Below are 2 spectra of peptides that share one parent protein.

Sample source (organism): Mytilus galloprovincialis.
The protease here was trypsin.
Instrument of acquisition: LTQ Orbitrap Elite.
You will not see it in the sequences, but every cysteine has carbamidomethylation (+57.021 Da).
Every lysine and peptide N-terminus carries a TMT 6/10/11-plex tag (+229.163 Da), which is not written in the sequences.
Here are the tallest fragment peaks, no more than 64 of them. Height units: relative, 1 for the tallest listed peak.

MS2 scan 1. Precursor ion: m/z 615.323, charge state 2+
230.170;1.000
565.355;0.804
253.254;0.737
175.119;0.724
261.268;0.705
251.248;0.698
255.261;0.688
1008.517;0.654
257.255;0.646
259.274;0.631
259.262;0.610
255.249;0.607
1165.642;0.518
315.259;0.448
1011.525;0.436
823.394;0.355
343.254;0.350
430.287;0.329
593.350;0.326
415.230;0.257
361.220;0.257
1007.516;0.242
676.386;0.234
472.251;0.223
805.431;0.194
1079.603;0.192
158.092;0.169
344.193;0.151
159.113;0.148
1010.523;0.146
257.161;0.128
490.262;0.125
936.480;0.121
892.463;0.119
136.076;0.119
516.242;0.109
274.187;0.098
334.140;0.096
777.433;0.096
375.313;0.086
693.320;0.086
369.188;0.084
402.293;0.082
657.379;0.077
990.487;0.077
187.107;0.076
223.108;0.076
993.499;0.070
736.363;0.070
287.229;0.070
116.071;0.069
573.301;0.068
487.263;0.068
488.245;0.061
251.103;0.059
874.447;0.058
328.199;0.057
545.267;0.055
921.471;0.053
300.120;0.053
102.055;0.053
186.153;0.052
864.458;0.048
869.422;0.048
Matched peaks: y1 +R 175.119, y2 +V 274.187, y3 +S 361.220, y4 +E 490.262, b1 +I 343.254, b2 +S 430.287, b3 +Y 593.350, b5 +M[Oxidation]E 869.422, y1-NH3 158.092, y2-NH3 257.161, y3-NH3 344.193, y4-H2O 472.251, y5-CH4SO 573.301, y6-CH4SO 736.363, y7-CH4SO 823.394, b4-CH4SO 676.386, b5-CH4SO 805.431, b6-CH4SO 892.463, a1 315.259, a2 402.293, a3 565.355, imm(E) 102.055, imm(Y) 136.076, intact tag 230.170
Top hit: ISYM[Oxidation]ESVR
Confidence in the match: very high
Also possible: none

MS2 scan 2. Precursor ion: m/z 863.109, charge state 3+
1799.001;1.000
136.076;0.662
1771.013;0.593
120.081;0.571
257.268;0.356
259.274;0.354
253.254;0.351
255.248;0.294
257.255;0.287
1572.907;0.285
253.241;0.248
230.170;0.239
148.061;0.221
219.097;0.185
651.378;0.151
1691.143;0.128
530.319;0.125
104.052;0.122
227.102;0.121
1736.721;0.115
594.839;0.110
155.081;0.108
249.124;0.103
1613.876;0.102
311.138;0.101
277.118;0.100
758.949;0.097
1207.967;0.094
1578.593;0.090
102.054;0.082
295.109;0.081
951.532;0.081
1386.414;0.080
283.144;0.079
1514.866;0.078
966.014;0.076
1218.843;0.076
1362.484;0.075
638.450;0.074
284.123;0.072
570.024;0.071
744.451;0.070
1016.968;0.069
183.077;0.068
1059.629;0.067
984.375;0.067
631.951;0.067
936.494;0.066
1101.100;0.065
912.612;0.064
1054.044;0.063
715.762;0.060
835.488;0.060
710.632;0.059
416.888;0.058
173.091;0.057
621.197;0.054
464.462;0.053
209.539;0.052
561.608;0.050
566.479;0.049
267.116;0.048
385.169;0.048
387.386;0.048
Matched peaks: y1 +E 148.061, y2 +A 219.097, b3 +GSR 530.319, b6 +KGD 1059.629, b7++ +E 594.839, b8++ +I 651.378, b11 +ITG 1572.907, b12++ +P 835.488, b13 +E 1799.001, a13 1771.013, int. GPE 284.123, int. TGPE 385.169, imm(E) 102.054, imm(M) 104.052, imm(F) 120.081, imm(Y) 136.076, intact tag 230.170
Top hit: GSRKGDEIITGPEMYFEAE
Confidence in the match: very high
Also possible: none

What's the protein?
Hemicentin (MGAL_10B047027, A0A8B6FU41).